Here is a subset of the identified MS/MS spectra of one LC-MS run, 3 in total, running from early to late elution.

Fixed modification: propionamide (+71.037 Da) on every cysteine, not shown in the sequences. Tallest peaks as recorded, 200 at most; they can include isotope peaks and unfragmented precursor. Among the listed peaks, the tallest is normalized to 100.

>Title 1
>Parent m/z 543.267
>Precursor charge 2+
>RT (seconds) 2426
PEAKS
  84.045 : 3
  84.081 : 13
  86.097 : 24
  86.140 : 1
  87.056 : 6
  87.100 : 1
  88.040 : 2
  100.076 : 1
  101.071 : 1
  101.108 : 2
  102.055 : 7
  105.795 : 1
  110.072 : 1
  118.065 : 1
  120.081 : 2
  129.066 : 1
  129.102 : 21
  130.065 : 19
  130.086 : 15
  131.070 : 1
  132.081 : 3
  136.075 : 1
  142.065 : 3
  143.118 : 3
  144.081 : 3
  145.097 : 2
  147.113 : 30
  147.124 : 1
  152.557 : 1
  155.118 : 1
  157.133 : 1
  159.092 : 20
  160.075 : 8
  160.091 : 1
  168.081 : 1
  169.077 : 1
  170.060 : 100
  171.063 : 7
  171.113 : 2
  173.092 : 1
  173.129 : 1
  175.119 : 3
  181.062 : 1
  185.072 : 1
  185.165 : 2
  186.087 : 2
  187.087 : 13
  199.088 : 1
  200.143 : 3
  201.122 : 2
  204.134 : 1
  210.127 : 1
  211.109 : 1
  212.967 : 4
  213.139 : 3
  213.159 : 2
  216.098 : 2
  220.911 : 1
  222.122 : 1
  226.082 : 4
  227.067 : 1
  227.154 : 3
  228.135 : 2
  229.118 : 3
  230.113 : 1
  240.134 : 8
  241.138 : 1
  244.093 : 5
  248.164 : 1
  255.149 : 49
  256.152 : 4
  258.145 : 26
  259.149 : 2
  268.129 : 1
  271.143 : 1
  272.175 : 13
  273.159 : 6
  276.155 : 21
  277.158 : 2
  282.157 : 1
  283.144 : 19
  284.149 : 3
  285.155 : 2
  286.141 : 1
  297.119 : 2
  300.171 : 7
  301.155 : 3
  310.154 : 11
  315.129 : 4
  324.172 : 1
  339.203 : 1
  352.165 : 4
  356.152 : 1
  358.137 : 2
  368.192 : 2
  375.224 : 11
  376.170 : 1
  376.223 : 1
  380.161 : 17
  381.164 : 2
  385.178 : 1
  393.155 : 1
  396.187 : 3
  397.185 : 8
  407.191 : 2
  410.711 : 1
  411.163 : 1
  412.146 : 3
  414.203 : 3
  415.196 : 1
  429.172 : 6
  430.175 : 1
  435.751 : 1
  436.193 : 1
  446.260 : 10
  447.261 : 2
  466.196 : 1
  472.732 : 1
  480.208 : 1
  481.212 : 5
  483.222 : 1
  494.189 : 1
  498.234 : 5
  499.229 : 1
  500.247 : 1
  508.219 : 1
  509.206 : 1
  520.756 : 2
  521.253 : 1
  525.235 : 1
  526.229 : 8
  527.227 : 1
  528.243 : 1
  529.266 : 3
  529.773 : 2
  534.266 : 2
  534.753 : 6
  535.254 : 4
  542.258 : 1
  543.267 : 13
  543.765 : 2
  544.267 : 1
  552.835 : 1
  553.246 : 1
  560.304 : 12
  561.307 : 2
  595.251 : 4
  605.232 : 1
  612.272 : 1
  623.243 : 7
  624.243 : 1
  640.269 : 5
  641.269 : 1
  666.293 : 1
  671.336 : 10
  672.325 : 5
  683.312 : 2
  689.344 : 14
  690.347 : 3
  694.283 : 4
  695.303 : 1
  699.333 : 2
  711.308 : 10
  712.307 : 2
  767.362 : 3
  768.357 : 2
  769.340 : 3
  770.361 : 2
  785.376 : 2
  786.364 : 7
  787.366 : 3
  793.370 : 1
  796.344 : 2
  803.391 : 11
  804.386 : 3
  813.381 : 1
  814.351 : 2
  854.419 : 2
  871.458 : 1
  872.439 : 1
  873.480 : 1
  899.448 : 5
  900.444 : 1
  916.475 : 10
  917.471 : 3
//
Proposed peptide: QPGGGSCRPR
Probability: 85%
Could also be: anything else [15%]
Elemental formula: C42H72N18O14S
Bonds covered: 4 of 9
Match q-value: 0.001
Organism: Bos taurus
What each peak is: 84.045 imm(Q-NH3), 101.071 a1, 175.119 y1, 255.149 a3, 256.152 a3 M+1, 272.175 y2, 283.144 b3, 284.149 b3 M+1, 380.161 b5-NH3, 381.164 b5-NH3 M+1, 397.185 b5, 466.196 b6-H2O, 534.266 precursor-H2O++, 534.753 precursor-NH3++, 535.254 precursor-NH3++ M+1, 543.267 precursor++, 543.765 precursor++ M+1, 544.267 precursor++ M+2, 671.336 y5-H2O, 672.325 y5-NH3, 689.344 y5, 690.347 y5 M+1, 785.376 y7-H2O, 786.364 y7-NH3, 787.366 y7-NH3 M+1, 796.344 b8-H2O, 803.391 y7, 814.351 b8

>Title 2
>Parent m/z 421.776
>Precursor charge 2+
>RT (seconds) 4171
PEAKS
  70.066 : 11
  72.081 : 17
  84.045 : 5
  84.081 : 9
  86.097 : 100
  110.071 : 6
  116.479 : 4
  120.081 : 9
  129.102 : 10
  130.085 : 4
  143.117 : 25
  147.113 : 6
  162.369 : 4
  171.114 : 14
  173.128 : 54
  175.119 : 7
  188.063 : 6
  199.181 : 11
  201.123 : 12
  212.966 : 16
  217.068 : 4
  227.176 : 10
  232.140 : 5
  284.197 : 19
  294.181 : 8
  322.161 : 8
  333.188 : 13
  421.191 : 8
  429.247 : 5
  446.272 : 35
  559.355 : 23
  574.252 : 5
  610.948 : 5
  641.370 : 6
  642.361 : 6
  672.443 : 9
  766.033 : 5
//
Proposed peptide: GLLLITGR
Probability: 99%
Could also be: -
Elemental formula: C38H71N11O10
Bonds covered: 6 of 7
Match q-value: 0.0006
Organism: Bos taurus
What each peak is: 86.097 imm(L/I), 143.117 a2, 171.114 b2, 175.119 y1, 199.181 int. LL-CO, 227.176 int. LL, 232.140 y2, 284.197 b3, 333.188 y3, 429.247 y4-NH3, 446.272 y4, 559.355 y5, 672.443 y6

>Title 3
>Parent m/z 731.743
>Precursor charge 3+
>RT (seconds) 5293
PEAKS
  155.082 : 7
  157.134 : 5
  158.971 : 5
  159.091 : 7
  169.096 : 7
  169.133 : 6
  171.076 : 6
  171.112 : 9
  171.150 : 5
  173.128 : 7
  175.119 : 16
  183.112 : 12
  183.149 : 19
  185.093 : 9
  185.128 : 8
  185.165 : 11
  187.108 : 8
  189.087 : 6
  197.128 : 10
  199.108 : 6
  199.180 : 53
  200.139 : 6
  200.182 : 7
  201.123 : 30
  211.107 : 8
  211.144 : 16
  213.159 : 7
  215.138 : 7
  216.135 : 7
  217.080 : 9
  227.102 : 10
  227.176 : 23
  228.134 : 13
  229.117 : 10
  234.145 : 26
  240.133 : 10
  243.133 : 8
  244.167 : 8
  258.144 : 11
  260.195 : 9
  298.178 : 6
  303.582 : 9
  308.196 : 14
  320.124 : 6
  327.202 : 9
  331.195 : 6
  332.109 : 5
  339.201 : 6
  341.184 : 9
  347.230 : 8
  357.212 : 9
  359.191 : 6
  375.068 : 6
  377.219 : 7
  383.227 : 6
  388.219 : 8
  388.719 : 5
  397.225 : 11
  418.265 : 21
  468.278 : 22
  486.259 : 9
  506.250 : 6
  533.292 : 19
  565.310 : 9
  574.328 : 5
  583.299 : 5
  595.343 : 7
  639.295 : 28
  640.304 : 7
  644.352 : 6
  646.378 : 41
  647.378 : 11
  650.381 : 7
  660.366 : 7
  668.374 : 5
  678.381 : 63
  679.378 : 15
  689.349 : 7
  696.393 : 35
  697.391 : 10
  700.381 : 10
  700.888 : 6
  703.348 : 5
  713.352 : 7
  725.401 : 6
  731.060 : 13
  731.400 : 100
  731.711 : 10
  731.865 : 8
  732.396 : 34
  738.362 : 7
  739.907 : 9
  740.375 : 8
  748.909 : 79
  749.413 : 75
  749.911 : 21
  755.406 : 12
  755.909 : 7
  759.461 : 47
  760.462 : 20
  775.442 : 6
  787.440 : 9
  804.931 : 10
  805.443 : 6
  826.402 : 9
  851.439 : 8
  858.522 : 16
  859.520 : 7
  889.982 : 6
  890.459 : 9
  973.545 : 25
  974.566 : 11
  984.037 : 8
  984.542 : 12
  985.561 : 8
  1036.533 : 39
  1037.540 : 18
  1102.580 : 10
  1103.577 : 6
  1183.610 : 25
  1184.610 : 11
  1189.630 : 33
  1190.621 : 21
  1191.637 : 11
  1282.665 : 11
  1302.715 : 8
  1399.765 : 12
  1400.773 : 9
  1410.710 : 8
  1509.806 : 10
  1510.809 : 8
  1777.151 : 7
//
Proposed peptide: LLTSGIVVQVFPLHDNEALK
Probability: 90%
Could also be: -
Elemental formula: C101H165N25O29
Bonds covered: 12 of 19
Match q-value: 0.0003
Organism: Bos taurus
What each peak is: 199.180 a2, 200.182 a2 M+1, 227.176 b2, 260.195 y2, 574.328 y5, 583.299 y10-H2O++, 689.349 y6, 755.406 y13++, 755.909 y13++ M+1, 804.931 y14++, 826.402 y7, 889.982 y16++, 984.037 y18++, 984.542 y18++ M+1, 1036.533 y9, 1037.540 y9 M+1, 1183.610 y10, 1184.610 y10 M+1, 1282.665 y11, 1410.710 y12, 1509.806 y13, 1510.809 y13 M+1
Further peaks fit a co-eluting peptide: EVKEPLPPLSEDVLLDALSK, 3+, precursor 731.41. Ions: 229.117 b2, 234.145 y2, 347.230 y3, 357.212 b3, 418.265 y4, 533.292 y5, 646.378 y6, 696.393 b6, 759.461 y7, 858.522 y8, 1189.630 y11, 1302.715 y12, 1399.765 y13

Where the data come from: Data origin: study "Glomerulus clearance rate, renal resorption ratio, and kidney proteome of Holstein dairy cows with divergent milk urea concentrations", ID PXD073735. Sample species: Bos taurus. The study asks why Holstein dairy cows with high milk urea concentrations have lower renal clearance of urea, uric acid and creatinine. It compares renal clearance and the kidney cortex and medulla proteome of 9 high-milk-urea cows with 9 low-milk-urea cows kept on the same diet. Conditions of this sample: strain: German Holstein; material: kidney cortex and medulla; medium: total mixed ration, 15% crude protein. The proteins had been digested by trypsin. Recorded on Q Exactive HF.